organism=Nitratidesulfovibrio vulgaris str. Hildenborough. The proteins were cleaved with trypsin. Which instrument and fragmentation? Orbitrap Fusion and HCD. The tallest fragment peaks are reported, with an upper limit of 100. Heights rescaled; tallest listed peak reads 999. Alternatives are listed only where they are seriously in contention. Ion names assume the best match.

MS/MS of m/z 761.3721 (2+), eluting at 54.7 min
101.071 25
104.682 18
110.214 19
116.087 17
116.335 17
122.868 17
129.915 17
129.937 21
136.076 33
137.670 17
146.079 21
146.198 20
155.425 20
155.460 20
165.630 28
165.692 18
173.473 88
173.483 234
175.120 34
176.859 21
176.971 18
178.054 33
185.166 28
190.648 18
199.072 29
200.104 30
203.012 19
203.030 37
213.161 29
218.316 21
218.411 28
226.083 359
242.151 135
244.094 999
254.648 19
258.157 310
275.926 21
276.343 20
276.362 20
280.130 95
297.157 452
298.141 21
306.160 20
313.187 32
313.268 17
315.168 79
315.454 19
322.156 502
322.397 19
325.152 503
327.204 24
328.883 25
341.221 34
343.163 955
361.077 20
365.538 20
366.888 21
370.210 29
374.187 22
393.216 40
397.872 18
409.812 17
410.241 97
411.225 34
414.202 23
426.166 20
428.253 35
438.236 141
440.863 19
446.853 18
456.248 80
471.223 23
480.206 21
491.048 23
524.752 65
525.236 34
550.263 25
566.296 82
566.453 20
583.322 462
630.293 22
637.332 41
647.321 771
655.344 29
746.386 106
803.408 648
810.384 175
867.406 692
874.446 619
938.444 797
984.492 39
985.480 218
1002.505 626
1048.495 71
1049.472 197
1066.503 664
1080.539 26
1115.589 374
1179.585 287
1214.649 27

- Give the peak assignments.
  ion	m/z
y1	175.120
y2	322.156
y4	550.263
y5	647.321
y6	810.384
y7	867.406
y8	938.444
y9	1066.503
y10	1179.585
b2	244.094
b3	343.163
b4	456.248
b6	655.344
y2-64	258.157
y5-64	583.322
y5-17	630.293
y6-64	746.386
y7-64	803.408
y8-64	874.446
y9-64	1002.505
y9-18	1048.495
y9-17	1049.472
y9-18^2	524.752
y9-17^2	525.236
y10-64	1115.589
b2-18	226.083
b3-18	325.152
b4-18	438.236
b5-18	566.296
b6-18	637.332
a3	315.168
a4	428.253
int VI-28	185.166
int QA	200.104
int VI	213.161
int IQ	242.151
int IQA	313.187
int NVI	327.204
int VIQ	341.221
int IQAG	370.210
Imm-Q	101.071
Imm-Y	136.076

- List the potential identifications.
    ENVIQAGYPLDM(+15.99)R: 99%